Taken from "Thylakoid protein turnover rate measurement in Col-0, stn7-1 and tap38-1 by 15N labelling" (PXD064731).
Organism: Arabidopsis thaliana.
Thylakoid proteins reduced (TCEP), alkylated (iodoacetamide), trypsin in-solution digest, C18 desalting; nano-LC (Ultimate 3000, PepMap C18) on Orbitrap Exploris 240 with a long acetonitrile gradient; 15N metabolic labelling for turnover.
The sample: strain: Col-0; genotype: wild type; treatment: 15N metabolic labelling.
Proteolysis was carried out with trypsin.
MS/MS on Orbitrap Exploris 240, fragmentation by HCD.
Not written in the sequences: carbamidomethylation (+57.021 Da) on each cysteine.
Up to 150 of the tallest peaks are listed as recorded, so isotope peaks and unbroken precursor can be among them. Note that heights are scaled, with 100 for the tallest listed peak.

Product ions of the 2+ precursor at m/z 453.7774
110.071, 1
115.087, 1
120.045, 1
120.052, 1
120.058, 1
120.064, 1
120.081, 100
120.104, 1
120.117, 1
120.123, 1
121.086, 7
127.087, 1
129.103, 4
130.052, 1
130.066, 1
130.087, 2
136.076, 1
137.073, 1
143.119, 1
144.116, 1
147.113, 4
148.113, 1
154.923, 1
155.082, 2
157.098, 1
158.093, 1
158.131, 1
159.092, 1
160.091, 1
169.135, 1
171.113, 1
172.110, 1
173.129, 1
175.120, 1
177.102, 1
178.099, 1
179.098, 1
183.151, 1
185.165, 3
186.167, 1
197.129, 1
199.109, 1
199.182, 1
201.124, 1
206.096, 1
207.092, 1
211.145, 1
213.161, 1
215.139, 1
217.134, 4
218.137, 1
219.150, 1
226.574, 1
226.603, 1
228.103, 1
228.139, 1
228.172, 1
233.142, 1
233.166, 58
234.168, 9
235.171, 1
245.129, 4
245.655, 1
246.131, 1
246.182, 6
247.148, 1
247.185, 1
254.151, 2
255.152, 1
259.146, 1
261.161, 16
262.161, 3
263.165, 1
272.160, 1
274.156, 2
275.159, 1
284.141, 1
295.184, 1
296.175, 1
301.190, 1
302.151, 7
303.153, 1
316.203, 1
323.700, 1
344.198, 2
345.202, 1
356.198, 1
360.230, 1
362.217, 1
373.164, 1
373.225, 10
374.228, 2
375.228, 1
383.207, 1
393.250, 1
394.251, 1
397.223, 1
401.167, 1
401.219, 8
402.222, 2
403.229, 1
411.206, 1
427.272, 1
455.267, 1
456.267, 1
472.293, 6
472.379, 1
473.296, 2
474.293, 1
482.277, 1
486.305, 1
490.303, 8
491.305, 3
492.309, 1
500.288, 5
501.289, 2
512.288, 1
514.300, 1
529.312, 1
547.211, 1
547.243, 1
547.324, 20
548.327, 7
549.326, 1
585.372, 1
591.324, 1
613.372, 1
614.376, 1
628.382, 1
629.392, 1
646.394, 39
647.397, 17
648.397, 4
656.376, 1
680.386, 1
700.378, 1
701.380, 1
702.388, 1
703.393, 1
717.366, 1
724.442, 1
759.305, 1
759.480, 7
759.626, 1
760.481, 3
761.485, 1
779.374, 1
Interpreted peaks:
- 147.113: y1 +K
- 246.182: y2 +V
- 393.250: y3 +F
- 490.303: y4 +P
- 245.655: y4²⁺
- 547.324: y5 +G
- 646.394: y6 +V
- 323.700: y6²⁺
- 759.480: y7 +L
- 261.161: b2 +FL
- 360.230: b3 +V
- 514.300: b5 +GP
- 129.103: y1-H2O
- 130.087: y1-NH3
- 228.172: y2-H2O
- 472.293: y4-H2O
- 233.166: a2
- 127.087: int. GP-CO
- 155.082: int. GP
- 157.098: int. VG
- 185.165: int. LV-CO
- 213.161: int. LV
- 217.134: int. PF-CO
- 245.129: int. PF
- 254.151: int. VGP
- 302.151: int. GPF
- 344.198: int. PFV
- 401.219: int. VGPF
- 120.081: Imm-F
- 186.167: int. LV-CO iso1
- 218.137: int. PF-CO iso1
- 234.168: a2 iso1
- 235.171: a2 iso2
- 246.131: int. PF iso1
- 247.185: y2 iso1
- 255.152: int. VGP iso1
- 262.161: b2 iso1
- 263.165: b2 iso2
- 303.153: int. GPF iso1
- 345.202: int. PFV iso1
- 394.251: y3 iso1
- 402.222: int. VGPF iso1
- 403.229: int. VGPF iso2
- 473.296: y4-H2O iso1
- 491.305: y4 iso1
- 492.309: y4 iso2
- 548.327: y5 iso1
- 549.326: y5 iso2
- 647.397: y6 iso1
- 648.397: y6 iso2
- 760.481: y7 iso1
- 761.485: y7 iso2
Candidates:
#1 FLVGPFVK, 0.99
Modifications: none
Mass error: +3.1 ppm
Share of listed intensity explained: 86%
Protein match: Photosystem I reaction center subunit XI, chloroplastic (PSAL, Q9SUI4)
Location: 114-121
Cleavage: one end was not made by the enzyme
Residues whose order the peaks leave open: none